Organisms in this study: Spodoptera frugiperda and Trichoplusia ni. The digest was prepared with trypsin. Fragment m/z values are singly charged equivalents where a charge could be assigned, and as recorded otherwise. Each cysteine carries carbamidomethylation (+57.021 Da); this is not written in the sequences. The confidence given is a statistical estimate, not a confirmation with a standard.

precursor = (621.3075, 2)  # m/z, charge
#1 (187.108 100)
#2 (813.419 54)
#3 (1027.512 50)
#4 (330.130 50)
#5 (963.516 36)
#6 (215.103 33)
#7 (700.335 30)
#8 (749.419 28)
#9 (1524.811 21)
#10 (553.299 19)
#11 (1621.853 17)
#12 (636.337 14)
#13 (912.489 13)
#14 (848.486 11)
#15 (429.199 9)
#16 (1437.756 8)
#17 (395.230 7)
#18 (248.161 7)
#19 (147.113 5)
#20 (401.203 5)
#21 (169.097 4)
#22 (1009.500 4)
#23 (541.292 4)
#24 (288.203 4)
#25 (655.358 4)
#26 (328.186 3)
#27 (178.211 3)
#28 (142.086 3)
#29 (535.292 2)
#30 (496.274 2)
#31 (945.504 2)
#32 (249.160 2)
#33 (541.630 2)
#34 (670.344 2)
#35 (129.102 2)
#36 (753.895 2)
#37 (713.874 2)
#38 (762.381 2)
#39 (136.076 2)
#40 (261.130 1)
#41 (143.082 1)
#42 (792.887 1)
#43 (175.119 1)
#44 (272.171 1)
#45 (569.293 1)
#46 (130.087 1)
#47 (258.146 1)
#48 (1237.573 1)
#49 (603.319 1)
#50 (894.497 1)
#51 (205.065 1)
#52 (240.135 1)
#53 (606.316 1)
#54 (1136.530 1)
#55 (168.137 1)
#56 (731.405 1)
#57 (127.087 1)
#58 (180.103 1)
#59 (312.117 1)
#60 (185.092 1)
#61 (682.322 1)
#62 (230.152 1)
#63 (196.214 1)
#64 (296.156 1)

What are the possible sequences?
DVDVLM[+15.9949]GTFTK [99%]

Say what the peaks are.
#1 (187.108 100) a2
#2 (813.419 54) y7
#3 (1027.512 50) y9
#4 (330.130 50) b3
#5 (963.516 36) y9-CH4SO
#6 (215.103 33) b2
#7 (700.335 30) y6
#8 (749.419 28) y7-CH4SO
#9 (1524.811 21) ?
#10 (553.299 19) y5
#11 (1621.853 17) ?
#12 (636.337 14) y6-CH4SO
#13 (912.489 13) y8
#14 (848.486 11) y8-CH4SO
#15 (429.199 9) b4
#16 (1437.756 8) ?
#17 (395.230 7) y3
#18 (248.161 7) y2
#19 (147.113 5) y1
#20 (401.203 5) a4
#21 (169.097 4) ?
#22 (1009.500 4) y9-H2O
#23 (541.292 4) ?
#24 (288.203 4) ?
#25 (655.358 4) ?
#26 (328.186 3) internal DVL
#27 (178.211 3) ?
#28 (142.086 3) ?
#29 (535.292 2) y5-H2O
#30 (496.274 2) y4
#31 (945.504 2) ?
#32 (249.160 2) ?
#33 (541.630 2) ?
#34 (670.344 2) ?
#35 (129.102 2) y1-H2O
#36 (753.895 2) ?
#37 (713.874 2) ?
#38 (762.381 2) ?
#39 (136.076 2) ?
#40 (261.130 1) ?
#41 (143.082 1) ?
#42 (792.887 1) ?
#43 (175.119 1) ?
#44 (272.171 1) ?
#45 (569.293 1) ?
#46 (130.087 1) y1-NH3
#47 (258.146 1) ?
#48 (1237.573 1) ?
#49 (603.319 1) ?
#50 (894.497 1) ?
#51 (205.065 1) internal M[+15.9949]G
#52 (240.135 1) ?
#53 (606.316 1) ?
#54 (1136.530 1) ?
#55 (168.137 1) ?
#56 (731.405 1) ?
#57 (127.087 1) ?
#58 (180.103 1) ?
#59 (312.117 1) b3-H2O
#60 (185.092 1) ?
#61 (682.322 1) y6-H2O
#62 (230.152 1) y2-H2O
#63 (196.214 1) ?
#64 (296.156 1) ?

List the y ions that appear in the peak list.
y1, y2, y3, y4, y5, y6, y7, y8 and y9.

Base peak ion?
The annotation at m/z 187.108 is a2, which stands for the first 2 residues (DV), charge 1+, minus CO.